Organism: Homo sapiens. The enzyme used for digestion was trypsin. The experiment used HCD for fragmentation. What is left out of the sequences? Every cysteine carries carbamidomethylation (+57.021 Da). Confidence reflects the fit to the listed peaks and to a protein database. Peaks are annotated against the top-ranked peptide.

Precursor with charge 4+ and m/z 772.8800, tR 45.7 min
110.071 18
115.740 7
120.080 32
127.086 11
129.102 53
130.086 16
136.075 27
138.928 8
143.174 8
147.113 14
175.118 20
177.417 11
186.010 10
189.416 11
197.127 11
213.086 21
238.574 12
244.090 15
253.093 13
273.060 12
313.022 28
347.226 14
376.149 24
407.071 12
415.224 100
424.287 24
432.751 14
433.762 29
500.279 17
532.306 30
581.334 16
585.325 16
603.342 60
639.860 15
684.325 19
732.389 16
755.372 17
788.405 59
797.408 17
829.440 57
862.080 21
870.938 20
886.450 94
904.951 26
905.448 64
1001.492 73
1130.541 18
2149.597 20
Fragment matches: y1 +K 147.113, y3 +TV 347.226, y5 +GQ 532.306, y6 +A 603.342, y7 +E 732.389, y8 +P 829.440, y8++ 415.224, y9 +G 886.450, y10 +D 1001.492, y11 +Q(deam) 1130.541, b6 585.325, b15++ 797.408, y1-NH3 130.086, b15-H2O++ 788.405, a2 129.102, H immonium 110.071, F immonium 120.080
Sequences that fit: {"VGTVVEKHFHGTSLTFSMQ(deam)DGPEAGQTVK": 0.85}
Calculated mass: 3087.4972 Da; Precursor error: -2.0 ppm; Backbone bonds with an ion: 11 of 28; Protein match: Bis(5'-adenosyl)-triphosphatase (FHIT, P49789); Species: Homo sapiens; Residues the ladder does not order: V1-E6, K7-T15, F16-M18, G25-Q26, T27-V28